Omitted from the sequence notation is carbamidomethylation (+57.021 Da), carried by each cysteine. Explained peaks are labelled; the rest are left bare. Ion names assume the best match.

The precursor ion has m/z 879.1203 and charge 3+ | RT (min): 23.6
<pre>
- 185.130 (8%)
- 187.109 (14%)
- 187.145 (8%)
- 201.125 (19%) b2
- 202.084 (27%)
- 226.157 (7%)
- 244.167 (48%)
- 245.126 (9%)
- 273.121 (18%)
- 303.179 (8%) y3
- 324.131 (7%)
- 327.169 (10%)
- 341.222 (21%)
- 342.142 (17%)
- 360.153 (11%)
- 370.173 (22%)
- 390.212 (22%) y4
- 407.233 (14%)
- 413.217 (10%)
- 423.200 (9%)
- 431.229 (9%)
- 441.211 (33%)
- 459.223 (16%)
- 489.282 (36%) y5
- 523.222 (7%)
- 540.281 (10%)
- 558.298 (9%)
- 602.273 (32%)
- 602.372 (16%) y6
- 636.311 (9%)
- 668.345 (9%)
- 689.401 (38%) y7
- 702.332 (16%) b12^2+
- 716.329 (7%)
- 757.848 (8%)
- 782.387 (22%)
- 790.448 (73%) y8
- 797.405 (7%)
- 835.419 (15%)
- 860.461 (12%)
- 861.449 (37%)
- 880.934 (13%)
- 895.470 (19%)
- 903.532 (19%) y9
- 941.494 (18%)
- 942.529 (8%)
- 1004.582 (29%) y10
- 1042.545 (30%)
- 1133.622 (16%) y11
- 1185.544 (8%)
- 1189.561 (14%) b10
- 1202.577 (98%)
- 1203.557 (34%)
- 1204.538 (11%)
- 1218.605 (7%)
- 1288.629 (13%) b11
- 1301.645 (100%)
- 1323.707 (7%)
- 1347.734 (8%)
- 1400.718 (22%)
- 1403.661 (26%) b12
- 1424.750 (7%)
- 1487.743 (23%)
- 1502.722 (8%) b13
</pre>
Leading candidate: VTPEALHYDYVDVETLTSIVSAGR 99%
Modifications: none; Mass error: +8.1 ppm; Intensity explained: 28%; Bonds covered: 13 of 23; Source protein: Actin filament-associated protein 1-like 1 (AFAP1L1, Q8TED9); Measured neutral mass: 2634.339 Da; Order taken from the database: V1-T2, P3-Y10, A22-R24

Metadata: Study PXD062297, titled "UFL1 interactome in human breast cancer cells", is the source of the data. In terms of species, the sample is from Homo sapiens. Sample details: strain: MDA-MB-231; material: cells; genotype: stable expression of Flag-UFL1; treatment: MG132; anti-Flag pull-down of Flag-UFL1; time: 6 h MG132; extract: anti-Flag immunoprecipitate, in-gel tryptic digest. Protease for the digest: trypsin. Instrument: Q Exactive, HCD.